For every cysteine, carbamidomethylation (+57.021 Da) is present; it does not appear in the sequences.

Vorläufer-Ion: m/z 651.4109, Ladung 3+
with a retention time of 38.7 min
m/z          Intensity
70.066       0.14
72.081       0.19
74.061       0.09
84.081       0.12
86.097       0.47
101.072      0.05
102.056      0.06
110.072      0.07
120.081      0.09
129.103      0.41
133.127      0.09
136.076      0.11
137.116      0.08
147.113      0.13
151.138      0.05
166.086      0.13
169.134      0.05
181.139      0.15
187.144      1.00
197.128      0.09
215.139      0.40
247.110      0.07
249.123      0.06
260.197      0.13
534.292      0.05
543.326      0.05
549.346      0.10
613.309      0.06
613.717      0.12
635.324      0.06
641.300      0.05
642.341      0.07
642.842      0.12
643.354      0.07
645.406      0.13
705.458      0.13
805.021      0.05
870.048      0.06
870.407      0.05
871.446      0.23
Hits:
1. LTEAKPVDKVKLIKEIK (prob. 0.90)
Elemental formula: C90H162N22O25
Matched intensity: 65%
Backbone bonds with an ion: 6 of 16
Protein: Large ribosomal subunit protein bL12m (MRPL12, P52815)
Position in protein: 134-150
Stretches of unproven order: A4-K5, P6-E15
Interpreted peaks: a2 (187.14), imm. L/I (86.10), y1-H2O (129.10), b2 (215.14), imm. V (72.08), imm. P (70.07), y12++ (705.46), y2 (260.20), precursor-H2O+++ (645.41), y1 (147.11), y16+++ (613.72), imm. K-NH3 (84.08), b2-H2O (197.13), y1++ (74.06), imm. E (102.06), y14++ (805.02)

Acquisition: The sample comes from Homo sapiens. Experimental condition: strain: U2OS; material: cells; method: SILAC labelling, Q Exactive. The protein sample was treated with trypsin for digestion. Fragmentation = HCD.